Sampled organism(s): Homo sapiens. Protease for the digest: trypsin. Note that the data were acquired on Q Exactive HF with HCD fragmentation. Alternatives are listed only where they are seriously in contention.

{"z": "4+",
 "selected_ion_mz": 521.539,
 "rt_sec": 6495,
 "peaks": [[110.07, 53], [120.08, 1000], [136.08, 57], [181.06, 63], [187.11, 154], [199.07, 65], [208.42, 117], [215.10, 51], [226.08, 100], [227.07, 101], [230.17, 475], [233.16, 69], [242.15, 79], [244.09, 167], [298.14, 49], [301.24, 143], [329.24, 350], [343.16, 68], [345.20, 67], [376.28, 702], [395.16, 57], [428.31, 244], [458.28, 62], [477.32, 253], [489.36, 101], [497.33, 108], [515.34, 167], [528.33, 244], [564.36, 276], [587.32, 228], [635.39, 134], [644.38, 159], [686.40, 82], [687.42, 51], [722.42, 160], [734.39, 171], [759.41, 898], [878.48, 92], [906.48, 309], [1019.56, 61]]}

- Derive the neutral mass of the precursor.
  It is 2082.127 Da, since (m/z − 1.00728) × 4 gives that value.

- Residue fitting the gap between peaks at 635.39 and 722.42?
  A gap of 87.03 fits serine (S), residue mass 87.03.

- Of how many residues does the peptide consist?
  Length: 15 residues.

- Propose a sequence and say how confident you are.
  [+229.1629]-VVSEDFLQDVSASTK[+229.1629]
How sure: high

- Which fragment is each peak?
  - 376.28: y1
- 477.32: y2
- 564.36: y3
- 635.39: y4
- 722.42: y5
- 329.24: b1
- 428.31: b2
- 515.34: b3
- 644.38: b4
- 759.41: b5
- 906.48: b6
- 1019.56: b7
- 497.33: b3-H2O
- 301.24: a1
- 878.48: a6
- 187.11: int VS
- 215.10: int DV
- 242.15: int LQ
- 244.09: int QD
- 343.16: int QDV
- 120.08: Imm-F
- 230.17: intact tag

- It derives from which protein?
  Poly [ADP-ribose] polymerase 1 (PARP1, P09874), residues 453 to 467.

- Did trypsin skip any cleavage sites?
  No.

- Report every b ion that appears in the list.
  b1, b2, b3, b4, b5, b6 and b7.